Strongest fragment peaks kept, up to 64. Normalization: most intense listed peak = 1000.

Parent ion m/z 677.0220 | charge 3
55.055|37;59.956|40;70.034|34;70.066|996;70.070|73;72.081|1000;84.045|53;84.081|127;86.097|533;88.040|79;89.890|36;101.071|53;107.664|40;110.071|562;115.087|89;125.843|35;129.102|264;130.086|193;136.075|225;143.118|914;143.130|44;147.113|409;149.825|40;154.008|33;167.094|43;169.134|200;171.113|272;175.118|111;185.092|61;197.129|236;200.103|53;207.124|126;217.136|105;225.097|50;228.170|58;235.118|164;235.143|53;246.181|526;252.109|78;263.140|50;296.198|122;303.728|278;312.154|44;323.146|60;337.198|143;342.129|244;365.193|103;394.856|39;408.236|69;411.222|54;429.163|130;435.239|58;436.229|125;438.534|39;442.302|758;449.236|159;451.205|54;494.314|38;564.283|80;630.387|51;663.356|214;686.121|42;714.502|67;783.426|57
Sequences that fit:
1. IGGHAQVPHYVSPEDPVVK [99%]
Formula: C92H141N25O27
Error: +0.6 ppm
Explained intensity: 87%
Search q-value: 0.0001
Taxon: Fructobacillus tropaeoli
Precursor neutral mass: 2028.044 Da
Stretches of unproven order: I1-G2, G3-H4, P8-H9, Y10-S12, P13-D15, P16-V17
Annotated peaks: immonium P (70.07), immonium V (72.08), immonium E-H2O (84.05), immonium K-NH3 (84.08), immonium L/I (86.10), immonium D (88.04), immonium Q (101.07), immonium H (110.07), y1-H2O+ (129.10), y1-NH3+ (130.09), immonium Y (136.08), a2+ (143.12), y1+ (147.11), internal VP-CO (169.13), b2+ (171.11), internal SP (185.09), internal VP (197.13), internal AQ (200.10), internal PH-CO (207.12), y2-H2O+ (228.17), internal PH (235.12), internal YV-CO (235.14), y2+ (246.18), internal GGH (252.11), internal YV (263.14), internal PVV (296.20), internal DPV (312.15), internal GGHA (323.15), a4+ (337.20), internal PED (342.13), b4+ (365.19), a5+ (408.24), internal DPVV (411.22), internal SPED (429.16), b5+ (436.23), y4+ (442.30), b9++ (449.24), b6+ (564.28), b7+ (663.36), y7+ (783.43)

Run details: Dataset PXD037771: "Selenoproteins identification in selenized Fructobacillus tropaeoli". Species sampled: Fructobacillus tropaeoli. Cell-free extract separated by SEC (Superdex 200) with ICP-MS detection of Se; main peak collected, reduced (DTT), alkylated (iodoacetamide), trypsin digested on filter; nanoLC C18 90 min gradient, Q Exactive HF MS/MS. Sample details: strain: CRL 2034; material: cell-free extract; medium: MRSf; time: 24 h growth; extract: size-exclusion chromatography selenium peak fraction, trypsin digest. Proteins were digested with trypsin. MS2 spectra: HCD, acquired on Q Exactive HF.